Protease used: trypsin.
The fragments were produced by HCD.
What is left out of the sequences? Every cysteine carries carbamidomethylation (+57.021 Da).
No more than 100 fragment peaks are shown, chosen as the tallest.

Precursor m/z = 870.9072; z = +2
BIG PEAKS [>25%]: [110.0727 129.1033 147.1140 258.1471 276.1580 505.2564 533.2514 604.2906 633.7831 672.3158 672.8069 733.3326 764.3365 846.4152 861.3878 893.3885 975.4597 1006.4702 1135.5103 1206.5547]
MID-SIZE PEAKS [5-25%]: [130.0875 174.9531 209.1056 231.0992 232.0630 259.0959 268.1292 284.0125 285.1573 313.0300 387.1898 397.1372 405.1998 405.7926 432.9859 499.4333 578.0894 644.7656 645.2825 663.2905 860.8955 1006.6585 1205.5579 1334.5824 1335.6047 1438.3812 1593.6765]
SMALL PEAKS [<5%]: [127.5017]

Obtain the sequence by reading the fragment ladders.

For the precursor at m/z 870.9072 in charge state 2+, the neutral mass is 1739.800 Da.

y ladder (C-terminus first), start = water + proton (19.018):
y1 147.1140: +128.0962 = K
y2 276.1580: +129.0440 = E
y3 405.1998: +129.0418 = E
y5 663.2905: +258.0907 = a gap consistent with E + E
y6 764.3365: +101.0460 = T
y7 893.3885: +129.0520 = E
y8 1006.4702: +113.0817 = L/I
y9 1135.5103: +129.0401 = E
y10 1206.5547: +71.0444 = A
End of the y ladder to MH+: 534.25 = residues not identified by this step

These steps get as far as (534.25 Da)AELET(258.0907 Da)EEK, leaving the gaps open. L = Leu or Ile.

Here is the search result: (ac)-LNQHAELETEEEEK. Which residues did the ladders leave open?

534.25 = (ac)-LNQH (calculated 534.255)
258.0907 = EE (calculated 258.085)
The whole peptide comes to 1739.785 Da, against 1739.800 measured.

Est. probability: 99%
Peak annotations: y1 at 147.1140 | y2 at 276.1580 | y3 at 405.1998 | y5 at 663.2905 | y6 at 764.3365 | y7 at 893.3885 | y8 at 1006.4702 | y9 at 1135.5103 | y10 at 1206.5547 | y11²⁺ at 672.3158 | b10²⁺ at 604.2906 | b12²⁺ at 733.3326 | y1-H2O at 129.1033 | y1-NH3 at 130.0875 | y2-H2O at 258.1471 | y3-H2O at 387.1898 | y5-H2O at 645.2825 | internal-HA at 209.1056 | internal-ET at 231.0992 | internal-EE at 259.0959 | Imm-H at 110.0727